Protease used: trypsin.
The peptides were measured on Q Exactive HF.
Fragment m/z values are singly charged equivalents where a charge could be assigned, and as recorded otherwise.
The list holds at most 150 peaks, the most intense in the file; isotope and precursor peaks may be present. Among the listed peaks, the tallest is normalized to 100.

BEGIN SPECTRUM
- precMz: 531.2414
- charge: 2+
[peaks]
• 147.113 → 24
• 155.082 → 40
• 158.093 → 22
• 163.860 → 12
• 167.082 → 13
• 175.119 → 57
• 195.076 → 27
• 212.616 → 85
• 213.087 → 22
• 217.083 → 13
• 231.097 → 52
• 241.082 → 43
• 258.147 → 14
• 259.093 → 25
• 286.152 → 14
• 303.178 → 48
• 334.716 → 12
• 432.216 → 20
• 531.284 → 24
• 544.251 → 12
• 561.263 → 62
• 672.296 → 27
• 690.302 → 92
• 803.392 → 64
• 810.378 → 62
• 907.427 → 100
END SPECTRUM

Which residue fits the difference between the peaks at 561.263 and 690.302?
Subtraction gives 129.039, which matches the residue mass of glutamate (E) (129.043).

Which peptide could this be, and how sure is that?
* EELEEEQR (confidence 99%)

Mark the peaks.
y1-NH3 = 158.093 | y1 = 175.119 | a2 = 231.097 | b2-H2O = 241.082 | b2 = 259.093 | y2-NH3 = 286.152 | y2 = 303.178 | y4 = 561.263 | y5-H2O = 672.296 | y5 = 690.302 | y6 = 803.392

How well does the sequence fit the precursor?
The error is +0.9 ppm, given a calculated m/z of 531.2409.

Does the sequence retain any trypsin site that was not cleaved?
Missed cleavages: none.

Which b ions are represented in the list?
b2.